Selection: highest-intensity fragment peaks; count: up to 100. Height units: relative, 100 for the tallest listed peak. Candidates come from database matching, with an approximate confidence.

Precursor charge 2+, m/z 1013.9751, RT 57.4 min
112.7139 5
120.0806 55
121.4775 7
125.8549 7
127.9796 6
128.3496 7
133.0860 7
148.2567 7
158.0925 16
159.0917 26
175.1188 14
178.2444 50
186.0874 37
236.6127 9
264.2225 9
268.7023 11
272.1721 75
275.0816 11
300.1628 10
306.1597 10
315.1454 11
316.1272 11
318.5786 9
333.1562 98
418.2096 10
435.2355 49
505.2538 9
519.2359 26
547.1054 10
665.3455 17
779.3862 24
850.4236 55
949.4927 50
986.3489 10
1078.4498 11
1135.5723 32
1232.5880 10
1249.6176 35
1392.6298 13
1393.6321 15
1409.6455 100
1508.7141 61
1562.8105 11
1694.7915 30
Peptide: NAFWVC(cam)NWVANMVYPR
Confidence in the match: confident, 99%
Other candidates: none in contention
Mods: carbamidomethylation on C6
Theoretical neutral mass: 2025.9342 Da
Intensity explained: 82%
Measured neutral mass: 2025.936 Da
Order not fixed by the main ion series: N1-A2, M12-V13
What each peak is: y1 = 175.1188, y2 = 272.1721, y3 = 435.2355, y5 = 665.3455, y6 = 779.3862, y7 = 850.4236, y8 = 949.4927, y9 = 1135.5723, y10 = 1249.6176, y11 = 1409.6455, y12 = 1508.7141, y13 = 1694.7915, b2 = 186.0874, b3 = 333.1562, b4 = 519.2359, b8 = 1078.4498, y3-NH3 = 418.2096, y10-NH3 = 1232.5880, y11-NH3 = 1392.6298, b3-H2O = 315.1454, b3-NH3 = 316.1272, a2 = 158.0925, int. C(cam)N = 275.0816, immonium F = 120.0806, immonium W = 159.0917, y11-NH3 isotope = 1393.6321

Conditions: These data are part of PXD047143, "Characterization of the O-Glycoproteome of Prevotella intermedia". This sample is of Prevotella intermedia ATCC 25611 = DSM 20706 origin. Proteolysis: trypsin. Tandem mass spectra were obtained on Orbitrap Fusion Lumos.